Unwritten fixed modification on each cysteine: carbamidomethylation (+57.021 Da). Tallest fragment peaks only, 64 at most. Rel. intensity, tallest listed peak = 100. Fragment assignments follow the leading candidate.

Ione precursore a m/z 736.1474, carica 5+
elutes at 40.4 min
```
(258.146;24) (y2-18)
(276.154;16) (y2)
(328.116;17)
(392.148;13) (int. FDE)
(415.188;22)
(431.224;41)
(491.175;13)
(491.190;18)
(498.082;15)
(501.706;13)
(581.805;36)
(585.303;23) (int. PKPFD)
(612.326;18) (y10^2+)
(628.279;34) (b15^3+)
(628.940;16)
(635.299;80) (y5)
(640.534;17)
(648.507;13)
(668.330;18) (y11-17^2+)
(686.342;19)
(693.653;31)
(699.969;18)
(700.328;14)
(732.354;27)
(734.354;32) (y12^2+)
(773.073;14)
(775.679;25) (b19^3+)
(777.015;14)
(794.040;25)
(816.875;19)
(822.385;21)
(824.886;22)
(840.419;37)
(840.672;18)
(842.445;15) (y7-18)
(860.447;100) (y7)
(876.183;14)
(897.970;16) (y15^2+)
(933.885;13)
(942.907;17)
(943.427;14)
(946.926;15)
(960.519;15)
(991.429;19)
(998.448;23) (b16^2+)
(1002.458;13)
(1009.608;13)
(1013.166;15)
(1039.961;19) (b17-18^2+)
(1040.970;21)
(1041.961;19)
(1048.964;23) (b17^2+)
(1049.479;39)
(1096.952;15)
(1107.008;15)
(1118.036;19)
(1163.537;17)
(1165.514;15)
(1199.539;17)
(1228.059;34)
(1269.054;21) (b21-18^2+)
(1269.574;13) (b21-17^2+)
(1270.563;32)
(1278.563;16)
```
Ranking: {"CCTESLVNRRPCFSDLTLDETYVPKPFDEK": "highly likely"}
Theoretical neutral mass: 3675.7008 Da; Precursor mass error: -0.0 ppm; Explained intensity: 36%; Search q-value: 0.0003; Precursor neutral mass: 3675.701 Da; Order not fixed by the main ion series: C1-D15, T21-V23, P24-K25, P26-D28, E29-K30

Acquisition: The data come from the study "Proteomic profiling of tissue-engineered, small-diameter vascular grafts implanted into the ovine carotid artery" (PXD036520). The sample was obtained from Ovis aries. Digestion: trypsin. Measured on timsTOF Pro.